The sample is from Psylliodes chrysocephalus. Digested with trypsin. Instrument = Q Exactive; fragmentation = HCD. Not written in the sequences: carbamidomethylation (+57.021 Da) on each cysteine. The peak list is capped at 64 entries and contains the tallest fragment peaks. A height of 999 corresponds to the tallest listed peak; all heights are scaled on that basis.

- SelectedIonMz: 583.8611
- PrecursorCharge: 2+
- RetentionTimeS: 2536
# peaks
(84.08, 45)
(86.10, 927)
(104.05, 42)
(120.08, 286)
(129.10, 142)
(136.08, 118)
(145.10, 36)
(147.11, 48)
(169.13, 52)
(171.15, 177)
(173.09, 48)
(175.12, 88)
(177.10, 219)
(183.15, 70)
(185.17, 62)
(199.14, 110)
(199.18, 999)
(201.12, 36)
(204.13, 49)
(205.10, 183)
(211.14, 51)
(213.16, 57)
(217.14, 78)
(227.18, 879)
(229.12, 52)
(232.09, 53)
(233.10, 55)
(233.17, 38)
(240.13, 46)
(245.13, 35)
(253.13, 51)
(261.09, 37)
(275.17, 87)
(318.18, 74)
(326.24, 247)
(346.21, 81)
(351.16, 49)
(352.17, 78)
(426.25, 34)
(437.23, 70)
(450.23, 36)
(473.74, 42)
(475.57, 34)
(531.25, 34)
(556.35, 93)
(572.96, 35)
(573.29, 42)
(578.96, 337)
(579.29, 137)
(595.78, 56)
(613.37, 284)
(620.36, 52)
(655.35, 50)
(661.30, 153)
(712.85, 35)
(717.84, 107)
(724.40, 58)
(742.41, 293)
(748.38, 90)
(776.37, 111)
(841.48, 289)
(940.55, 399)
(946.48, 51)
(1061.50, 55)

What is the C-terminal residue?
Residue: lysine (K).

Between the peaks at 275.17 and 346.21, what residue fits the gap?
Spacing 71.04 -> alanine (A), residue mass 71.04.

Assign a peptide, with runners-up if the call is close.
IIVVEGPLAAGK
Conf.: firm

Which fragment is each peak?
immonium K-NH3	84.08
immonium L/I	86.10
y1-H2O	129.10
y1	147.11
internal-VV-CO	171.15
internal-PL-CO	183.15
internal-IV-CO	185.17
internal-VV	199.14
a2	199.18
internal-VE-CO	201.12
y2	204.13
internal-PL	211.14
internal-IV	213.16
b2	227.18
internal-VE	229.12
y3	275.17
b3	326.24
y4	346.21
y6	556.35
y7	613.37
y8-H2O	724.40
y8	742.41
y9	841.48
y10	940.55
Probably co-isolated: GFILMEDGISCRPEK (3+, m/z 584.62): b2 205.10, b3 318.18, y6 776.37, y8 946.48, y9 1061.50